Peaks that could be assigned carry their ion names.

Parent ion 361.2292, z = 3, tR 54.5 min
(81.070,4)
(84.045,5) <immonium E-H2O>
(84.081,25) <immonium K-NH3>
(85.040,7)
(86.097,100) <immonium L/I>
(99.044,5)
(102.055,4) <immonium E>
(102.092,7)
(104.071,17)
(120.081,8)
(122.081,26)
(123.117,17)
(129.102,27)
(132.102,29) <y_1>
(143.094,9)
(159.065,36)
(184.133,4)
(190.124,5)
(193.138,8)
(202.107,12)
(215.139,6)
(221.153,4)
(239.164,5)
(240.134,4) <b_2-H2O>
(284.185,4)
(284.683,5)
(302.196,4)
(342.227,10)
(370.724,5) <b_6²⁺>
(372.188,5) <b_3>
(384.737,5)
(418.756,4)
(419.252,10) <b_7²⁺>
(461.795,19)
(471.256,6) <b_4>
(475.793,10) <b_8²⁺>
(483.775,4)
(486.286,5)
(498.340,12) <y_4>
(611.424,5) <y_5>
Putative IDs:
1. KENVIRPIL | very high
Modifications: none; Elemental formula: C49H88N14O13; Calculated mass: 1080.6655 Da; Precursor mass error: +0.2 ppm; Backbone bonds with an ion: 6 of 8; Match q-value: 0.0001; From protein: Mitochondrial disaggregase (CLPB, Q9H078); Neutral mass: 1080.666 Da; Order not shown by the fragments: K1-N3

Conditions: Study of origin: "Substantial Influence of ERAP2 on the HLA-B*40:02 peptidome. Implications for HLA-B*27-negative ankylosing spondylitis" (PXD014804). The material is from Homo sapiens. Sample details: strain: HMy2.C1R transfected with HLA-B*40:02; material: B lymphoblastoid cells; extract: HLA class I-bound peptides (W6/32 immunoaffinity, acid elution). Enzyme: none (no digestion step). The spectra come from Q Exactive, and fragmentation was by HCD.